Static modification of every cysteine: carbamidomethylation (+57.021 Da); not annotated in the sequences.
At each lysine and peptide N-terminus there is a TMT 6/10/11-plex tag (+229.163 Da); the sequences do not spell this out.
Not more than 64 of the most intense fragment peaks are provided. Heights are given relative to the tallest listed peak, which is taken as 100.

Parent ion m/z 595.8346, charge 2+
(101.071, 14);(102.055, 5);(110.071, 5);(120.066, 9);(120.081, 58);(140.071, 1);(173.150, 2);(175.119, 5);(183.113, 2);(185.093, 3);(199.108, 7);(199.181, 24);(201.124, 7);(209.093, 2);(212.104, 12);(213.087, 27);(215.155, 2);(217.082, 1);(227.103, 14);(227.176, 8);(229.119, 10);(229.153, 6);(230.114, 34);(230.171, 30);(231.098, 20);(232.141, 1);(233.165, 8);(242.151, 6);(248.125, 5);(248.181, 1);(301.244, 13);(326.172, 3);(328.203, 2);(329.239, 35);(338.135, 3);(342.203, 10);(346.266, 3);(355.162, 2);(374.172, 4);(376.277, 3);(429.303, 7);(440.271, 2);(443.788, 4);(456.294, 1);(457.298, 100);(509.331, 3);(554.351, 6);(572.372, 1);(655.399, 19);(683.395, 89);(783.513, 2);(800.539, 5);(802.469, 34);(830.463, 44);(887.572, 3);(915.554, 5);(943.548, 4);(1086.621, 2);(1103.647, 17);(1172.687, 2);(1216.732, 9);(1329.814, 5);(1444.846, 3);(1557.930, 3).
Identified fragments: 101.071 -> imm(Q); 102.055 -> y_1-H2O; 120.066 -> y_1; 120.081 -> imm(F); 199.108 -> internal PE-CO; 209.093 -> internal PE-H2O; 227.103 -> internal PE; 230.114 -> y_2-H2O; 230.171 -> tag ion; 231.098 -> y_2-NH3; 242.151 -> internal LQ; 248.125 -> y_2; 301.244 -> a_1; 329.239 -> b_1; 355.162 -> internal QPE; 374.172 -> internal PEF; 429.303 -> a_2; 440.271 -> b_2-NH3; 457.298 -> b_2; 554.351 -> b_3; 655.399 -> a_4; 683.395 -> b_4; 802.469 -> a_5; 830.463 -> b_5; 915.554 -> a_6; 943.548 -> b_6
Proposed peptide: VQPEFLQT
Chance of being right: 0.99
Competing matches: none close
Mods: only the fixed ones
Formula: C52[13C]4H88N11[15N]O16
Error: +0.1 ppm
Share of listed intensity explained: 73%
Backbone bonds with an ion: 7 of 7
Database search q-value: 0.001
Taxon: Homo sapiens
Neutral mass: 1189.655 Da
Stretches of unproven order: none

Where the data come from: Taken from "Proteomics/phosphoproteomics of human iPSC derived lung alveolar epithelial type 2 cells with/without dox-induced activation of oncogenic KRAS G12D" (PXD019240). The sample material stems from Homo sapiens. Recorded for this sample: strain: iPSC line with NKX2-1 GFP and SFTPC tdTomato reporters; material: iPSC-derived alveolar epithelial type 2 cells; genotype: doxycycline-inducible KRAS G12D in AAVS1; extract: whole proteome; tmt mix: doxycycline vs vehicle. Digested with trypsin. The instrument was Q Exactive HF-X. Multiply charged fragments may be listed at their singly charged m/z, since the data were charge-deconvoluted.